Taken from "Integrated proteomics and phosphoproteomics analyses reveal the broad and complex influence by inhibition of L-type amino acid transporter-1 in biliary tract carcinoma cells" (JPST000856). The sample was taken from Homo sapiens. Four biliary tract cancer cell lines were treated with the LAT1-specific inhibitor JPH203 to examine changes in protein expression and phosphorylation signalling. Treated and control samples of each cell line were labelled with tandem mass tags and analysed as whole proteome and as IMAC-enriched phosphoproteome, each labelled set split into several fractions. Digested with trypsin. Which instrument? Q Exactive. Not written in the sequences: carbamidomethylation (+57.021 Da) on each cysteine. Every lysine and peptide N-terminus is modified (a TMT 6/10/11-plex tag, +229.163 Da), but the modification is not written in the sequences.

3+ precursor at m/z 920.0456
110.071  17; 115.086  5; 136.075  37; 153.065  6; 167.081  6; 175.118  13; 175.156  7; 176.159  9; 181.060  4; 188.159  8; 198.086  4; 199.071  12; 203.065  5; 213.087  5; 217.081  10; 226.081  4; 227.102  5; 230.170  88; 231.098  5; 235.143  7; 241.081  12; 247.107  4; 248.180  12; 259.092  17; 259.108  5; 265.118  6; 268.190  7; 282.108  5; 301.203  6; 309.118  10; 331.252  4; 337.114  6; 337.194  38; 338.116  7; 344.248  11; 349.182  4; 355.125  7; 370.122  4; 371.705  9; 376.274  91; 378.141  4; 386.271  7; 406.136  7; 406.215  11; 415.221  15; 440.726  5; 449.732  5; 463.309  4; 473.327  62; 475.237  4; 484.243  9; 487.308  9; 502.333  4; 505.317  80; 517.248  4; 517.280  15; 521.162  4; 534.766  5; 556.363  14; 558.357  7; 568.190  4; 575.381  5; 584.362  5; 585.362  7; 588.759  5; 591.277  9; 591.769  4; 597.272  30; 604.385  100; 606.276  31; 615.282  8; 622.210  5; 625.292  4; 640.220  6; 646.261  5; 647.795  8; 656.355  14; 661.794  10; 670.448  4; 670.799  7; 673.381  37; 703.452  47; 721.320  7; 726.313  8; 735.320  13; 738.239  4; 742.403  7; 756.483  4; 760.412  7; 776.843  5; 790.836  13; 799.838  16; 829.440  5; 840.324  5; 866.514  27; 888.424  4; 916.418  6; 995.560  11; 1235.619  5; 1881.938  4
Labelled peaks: 376.274: y1 +K | 505.317: y2 +E | 604.385: y3 +V | 703.452: y4 +V | 866.514: y5 +Y | 995.560: y6 +E | 386.271: b1 +R | 558.357: b3 +TA | 673.381: b4 +D | 337.194: b4(2+) | 760.412: b5 +S | 487.308: y2-H2O | 656.355: b4-NH3 | 742.403: b5-H2O | 371.705: b5-H2O(2+) | 829.440: b6-H3PO4 | 415.221: b6-H3PO4(2+) | 203.065: DS internal | 231.098: EE-CO internal | 241.081: EE-H2O internal | 259.092: EE internal | 136.075: immonium Y | 230.170: intact tag
Matches:
  RTADSS(ph)S(ph)S(ph)EDEEEYVVEK	80%
  RTADS(ph)SS(ph)S(ph)EDEEEYVVEK	15%
Localization is not certain.
Measured neutral mass: 2757.115 Da